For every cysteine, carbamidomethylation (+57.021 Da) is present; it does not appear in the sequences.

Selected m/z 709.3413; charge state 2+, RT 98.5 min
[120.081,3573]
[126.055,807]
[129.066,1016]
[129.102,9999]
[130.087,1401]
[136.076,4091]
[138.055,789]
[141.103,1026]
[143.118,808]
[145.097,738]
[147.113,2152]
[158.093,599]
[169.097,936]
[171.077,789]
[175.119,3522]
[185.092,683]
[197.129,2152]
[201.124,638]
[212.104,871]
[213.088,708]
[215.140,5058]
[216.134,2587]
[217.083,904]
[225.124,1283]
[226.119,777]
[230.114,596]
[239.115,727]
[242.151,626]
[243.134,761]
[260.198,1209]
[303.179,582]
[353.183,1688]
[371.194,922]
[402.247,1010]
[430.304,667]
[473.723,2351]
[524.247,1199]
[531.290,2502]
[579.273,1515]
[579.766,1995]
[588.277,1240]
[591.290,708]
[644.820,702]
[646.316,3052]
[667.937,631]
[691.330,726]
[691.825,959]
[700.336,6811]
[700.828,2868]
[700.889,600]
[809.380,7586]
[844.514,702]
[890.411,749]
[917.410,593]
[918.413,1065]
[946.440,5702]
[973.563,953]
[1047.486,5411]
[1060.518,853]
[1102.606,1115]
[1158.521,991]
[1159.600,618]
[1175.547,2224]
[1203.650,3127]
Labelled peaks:
* 175.119 = y1
* 303.179 = y2
* 402.247 = y3
* 531.290 = y4
* 646.316 = y5
* 809.380 = y6
* 946.440 = y7
* 473.723 = y7++
* 1047.486 = y8
* 524.247 = y8++
* 1175.547 = y9
* 588.277 = y9++
* 644.820 = y10++
* 243.134 = b2
* 371.194 = b3
* 158.093 = y1-NH3
* 1158.521 = y9-NH3
* 579.273 = y9-H2O++
* 579.766 = y9-NH3++
* 225.124 = b2-H2O
* 353.183 = b3-H2O
* 591.290 = b5-H2O
* 215.140 = a2
* 700.336 = parent-H2O++
* 700.828 = parent-NH3++
* 212.104 = QT-H2O internal
* 230.114 = QT internal
* 239.115 = TH internal
* 242.151 = IQ internal
* 136.076 = immonium Y
Candidates, best first:
* EIQTHYDEVQR | high
Modified residues: none; Monoisotopic mass: 1416.6634 Da; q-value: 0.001; Observed mass: 1416.668 Da; Specificity: one end was not made by the enzyme; Order not fixed by the main ion series: none

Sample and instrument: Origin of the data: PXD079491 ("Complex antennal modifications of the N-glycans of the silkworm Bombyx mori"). Sample source (organism): Bombyx mori. Experimental condition: extract: HILIC glycopeptide enrichment, trypsin in-solution digest. Protein cleavage by trypsin. Peptides were fragmented with HCD and the spectra were recorded on Q Exactive HF.